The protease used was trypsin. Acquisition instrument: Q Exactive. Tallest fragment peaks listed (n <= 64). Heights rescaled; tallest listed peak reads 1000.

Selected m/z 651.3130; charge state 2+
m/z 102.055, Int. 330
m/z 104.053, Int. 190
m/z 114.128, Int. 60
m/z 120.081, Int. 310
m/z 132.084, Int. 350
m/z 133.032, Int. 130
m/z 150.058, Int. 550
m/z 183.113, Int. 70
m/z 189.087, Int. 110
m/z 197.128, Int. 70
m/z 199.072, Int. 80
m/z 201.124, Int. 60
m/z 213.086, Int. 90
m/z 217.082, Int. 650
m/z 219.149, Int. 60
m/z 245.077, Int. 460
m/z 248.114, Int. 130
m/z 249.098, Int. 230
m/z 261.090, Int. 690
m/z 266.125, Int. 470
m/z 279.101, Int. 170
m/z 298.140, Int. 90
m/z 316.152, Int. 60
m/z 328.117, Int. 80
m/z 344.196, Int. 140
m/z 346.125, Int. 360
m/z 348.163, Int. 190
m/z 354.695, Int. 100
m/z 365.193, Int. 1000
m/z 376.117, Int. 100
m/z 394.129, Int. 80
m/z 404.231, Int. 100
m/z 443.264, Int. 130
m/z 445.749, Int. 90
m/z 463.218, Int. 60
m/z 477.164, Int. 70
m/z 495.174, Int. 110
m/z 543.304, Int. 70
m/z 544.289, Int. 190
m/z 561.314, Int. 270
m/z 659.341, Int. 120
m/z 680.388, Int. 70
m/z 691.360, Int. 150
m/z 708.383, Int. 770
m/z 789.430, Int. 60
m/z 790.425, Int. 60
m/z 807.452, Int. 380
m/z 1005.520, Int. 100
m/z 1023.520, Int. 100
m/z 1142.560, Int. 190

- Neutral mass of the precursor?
  1300.611 Da = 2 × (m/z − 1.00728).

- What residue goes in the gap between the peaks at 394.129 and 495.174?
  The gap amounts to 101.045; the matching residue is threonine (T) at residue mass 101.048.

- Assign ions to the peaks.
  {"imm E": 102.06, "imm M": 104.05, "imm F": 120.08, "y1": 150.06, "internal VT-H2O": 183.11, "internal TD-CO": 189.09, "internal VP": 197.13, "internal TD-H2O": 199.07, "internal VT": 201.12, "internal TD": 217.08, "internal DE": 245.08, "b2-H2O": 248.11, "b2-NH3": 249.10, "y2-H2O": 261.09, "b2": 266.13, "y2": 279.10, "internal VTD-H2O": 298.14, "internal VTD": 316.15, "internal PVF": 344.20, "internal TDE": 346.13, "b3-NH3": 348.16, "b6++": 354.70, "b3": 365.19, "y3-H2O": 376.12, "y3": 394.13, "b7++": 404.23, "internal VPVF": 443.26, "b8-H2O++": 445.75, "internal FVTD": 463.22, "y4-H2O": 477.16, "y4": 495.17, "b5-H2O": 543.30, "b5-NH3": 544.29, "b5": 561.31, "internal PVFVTD": 659.34, "a6": 680.39, "b6-NH3": 691.36, "b6": 708.38, "b7-NH3": 790.43, "b7": 807.45, "b9-H2O": 1005.52, "b9": 1023.52}

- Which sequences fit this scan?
  #1 QHVPVFVTDEM [99%]

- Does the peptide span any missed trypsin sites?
  There are none.